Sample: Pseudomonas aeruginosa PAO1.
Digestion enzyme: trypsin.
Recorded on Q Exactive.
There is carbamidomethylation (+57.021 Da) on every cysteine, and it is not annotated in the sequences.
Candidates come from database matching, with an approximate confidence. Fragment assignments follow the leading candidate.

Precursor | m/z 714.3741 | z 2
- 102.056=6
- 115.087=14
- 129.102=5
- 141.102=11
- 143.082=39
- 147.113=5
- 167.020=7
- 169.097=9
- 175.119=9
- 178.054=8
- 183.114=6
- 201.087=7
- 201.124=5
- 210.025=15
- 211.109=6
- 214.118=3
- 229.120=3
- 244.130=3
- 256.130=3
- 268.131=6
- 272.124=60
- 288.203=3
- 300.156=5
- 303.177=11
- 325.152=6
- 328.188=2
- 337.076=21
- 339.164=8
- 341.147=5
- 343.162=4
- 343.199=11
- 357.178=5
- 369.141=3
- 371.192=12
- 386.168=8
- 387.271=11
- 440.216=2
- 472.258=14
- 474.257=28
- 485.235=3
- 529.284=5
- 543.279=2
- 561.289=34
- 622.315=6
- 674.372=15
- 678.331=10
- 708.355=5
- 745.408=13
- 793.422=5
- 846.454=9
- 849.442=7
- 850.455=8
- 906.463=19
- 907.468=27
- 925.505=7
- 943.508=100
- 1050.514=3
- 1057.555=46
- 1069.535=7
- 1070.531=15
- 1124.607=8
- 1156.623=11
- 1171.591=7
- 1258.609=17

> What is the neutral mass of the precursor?
With 1.00728 as the proton mass, (m/z − 1.00728) × 2 = 1426.734 Da.

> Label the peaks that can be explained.
y1 at 147.113, y4 at 474.257, y5 at 561.289, y6 at 674.372, y7 at 745.408, y8 at 846.454, y9 at 943.508, y9++ at 472.258, y10 at 1057.555, y10++ at 529.284, y11 at 1156.623, b2 at 143.082, b3 at 272.124, b4 at 371.192, b5 at 485.235, y1-H2O at 129.102, y5-H2O at 543.279, y9-H2O at 925.505, b9-H2O at 849.442, a2 at 115.087, a3 at 244.130, a4 at 343.199, int. IS-H2O at 183.114, int. AE at 201.087, int. IS at 201.124, int. EV-H2O at 211.109, int. VN at 214.118, int. EV at 229.120, int. AEV at 300.156, int. EVN-H2O at 325.152, int. EVN at 343.162, int. EVNP at 440.216, imm E at 102.056

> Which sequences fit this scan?
- AAEVNPTAISPTEK - 0.99

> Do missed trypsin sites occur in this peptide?
The peptide contains none.

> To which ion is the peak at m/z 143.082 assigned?
The peak at m/z 143.082 is assigned to b2, which represents the first 2 residues (AA), charge 1+.